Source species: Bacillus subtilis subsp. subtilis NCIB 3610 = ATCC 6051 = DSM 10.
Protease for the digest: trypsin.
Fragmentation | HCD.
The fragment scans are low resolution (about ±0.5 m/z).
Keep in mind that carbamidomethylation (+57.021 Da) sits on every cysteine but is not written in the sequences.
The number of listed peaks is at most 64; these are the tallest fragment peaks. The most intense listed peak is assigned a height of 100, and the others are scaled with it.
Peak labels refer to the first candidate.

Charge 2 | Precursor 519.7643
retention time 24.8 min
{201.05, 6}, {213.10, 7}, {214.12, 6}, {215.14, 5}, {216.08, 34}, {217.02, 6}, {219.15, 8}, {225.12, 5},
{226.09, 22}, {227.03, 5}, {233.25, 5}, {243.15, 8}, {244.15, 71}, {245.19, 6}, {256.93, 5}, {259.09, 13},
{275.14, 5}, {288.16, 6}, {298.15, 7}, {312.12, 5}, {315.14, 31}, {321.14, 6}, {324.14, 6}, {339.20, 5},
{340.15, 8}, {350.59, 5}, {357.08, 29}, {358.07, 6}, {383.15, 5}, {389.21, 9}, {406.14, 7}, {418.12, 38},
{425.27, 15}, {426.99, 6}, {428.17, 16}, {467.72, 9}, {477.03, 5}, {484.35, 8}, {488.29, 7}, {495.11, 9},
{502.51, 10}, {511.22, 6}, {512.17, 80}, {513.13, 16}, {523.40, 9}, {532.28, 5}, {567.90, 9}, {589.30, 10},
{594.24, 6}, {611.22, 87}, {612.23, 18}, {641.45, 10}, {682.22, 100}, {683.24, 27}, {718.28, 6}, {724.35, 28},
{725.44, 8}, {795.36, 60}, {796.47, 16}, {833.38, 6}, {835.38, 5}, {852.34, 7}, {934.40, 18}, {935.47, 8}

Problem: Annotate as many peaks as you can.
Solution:
* 425.27 = y3 +SYR
* 512.17 = y4 +S
* 611.22 = y5 +V
* 682.22 = y6 +A
* 795.36 = y7 +I
* 244.15 = b2 +NE
* 357.08 = b3 +I
* 428.17 = b4 +A
* 321.14 = y2-NH3
* 495.11 = y4-NH3
* 594.24 = y5-NH3
* 389.21 = y7-H2O(2+)
* 226.09 = b2-H2O
* 339.20 = b3-H2O
* 340.15 = b3-NH3
* 216.08 = a2
* 358.07 = b3 isotope
* 513.13 = y4 isotope
* 612.23 = y5 isotope
* 796.47 = y7 isotope

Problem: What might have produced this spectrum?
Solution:
1) NEIAVSSYR (99%)

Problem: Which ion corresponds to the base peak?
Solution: The signal at m/z 682.22 corresponds to y6, namely the last 6 residues (AVSSYR), charge 1+.

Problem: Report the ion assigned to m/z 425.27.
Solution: m/z 425.27 is y3: the last 3 residues (SYR), charge 1+.